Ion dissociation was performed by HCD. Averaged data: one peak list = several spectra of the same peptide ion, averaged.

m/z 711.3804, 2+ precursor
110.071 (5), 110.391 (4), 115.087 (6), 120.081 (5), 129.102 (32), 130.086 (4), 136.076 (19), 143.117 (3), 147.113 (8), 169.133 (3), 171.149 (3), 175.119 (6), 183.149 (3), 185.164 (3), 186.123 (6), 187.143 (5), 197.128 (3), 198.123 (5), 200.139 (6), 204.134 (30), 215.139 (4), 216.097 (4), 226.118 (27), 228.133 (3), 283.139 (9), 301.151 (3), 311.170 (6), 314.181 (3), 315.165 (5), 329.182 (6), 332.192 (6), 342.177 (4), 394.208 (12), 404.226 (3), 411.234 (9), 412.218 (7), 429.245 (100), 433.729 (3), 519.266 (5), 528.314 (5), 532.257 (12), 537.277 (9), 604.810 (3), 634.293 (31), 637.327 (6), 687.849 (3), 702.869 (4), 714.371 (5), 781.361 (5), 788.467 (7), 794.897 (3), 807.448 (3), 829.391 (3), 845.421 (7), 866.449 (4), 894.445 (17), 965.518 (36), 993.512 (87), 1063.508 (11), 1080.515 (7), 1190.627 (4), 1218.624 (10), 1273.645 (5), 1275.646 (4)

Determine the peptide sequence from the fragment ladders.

Since the precursor at m/z 711.3804 has charge 2+, its neutral mass is 1420.746 Da.

y series, C-terminal end first, starting from the mass of water plus a proton (19.018):
y1 147.113: +128.095 = K
y2 204.134: +57.021 = G
y3 332.192: +128.058 = Q
y4 429.245: +97.053 = P
y5 528.314: +99.069 = V
y7 788.467: +260.153 = a gap (could be F + L/I, in either order)
What is left from the last y ion to MH+: 633.29 = unidentified residues

b ladder as read from the N-terminus, with a proton (1.007) as the base:
b? 519.266: +518.259 = unidentified residues
b? 634.293: +115.027 = a gap consistent with D
b? 781.361: +147.068 = F
b? 894.445: +113.084 = L/I
b? 993.512: +99.067 = V
b? 1218.624: +225.112 = a gap (could be P + Q, in either order)
b? 1275.646: +57.022 = G
Between the last b ion and the whole peptide (MH+ - H2O): 128.10 = K

From these steps alone: <518.259><115.027>FLVPQGK. Read L as L or I.

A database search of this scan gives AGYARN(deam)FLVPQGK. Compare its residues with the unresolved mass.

Gap 518.259 -> AGYAR (518.260)
Gap 115.027 -> N(deam) (115.027)
Whole peptide: calculated 1420.746 Da, measured 1420.746.

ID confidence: almost certain
Fragment annotation:
  147.113 y1
  204.134 y2
  332.192 y3
  429.245 y4
  528.314 y5
  788.467 y7
  519.266 b5
  634.293 b6
  781.361 b7
  894.445 b8
  993.512 b9
  1218.624 b11
  1275.646 b12
  129.102 y1-H2O
  130.086 y1-NH3
  186.123 y2-H2O
  314.181 y3-H2O
  315.165 y3-NH3
  411.234 y4-H2O
  412.218 y4-NH3
  537.277 b10-NH3^2+
  866.449 a8
  965.518 a9
  1190.627 a11
  702.869 p-NH3^2+
  169.133 VP-CO internal
  197.128 VP internal
  198.123 PQ-CO internal
  226.118 PQ internal
  283.139 PQG internal
  120.081 imm(F)
  136.076 imm(Y)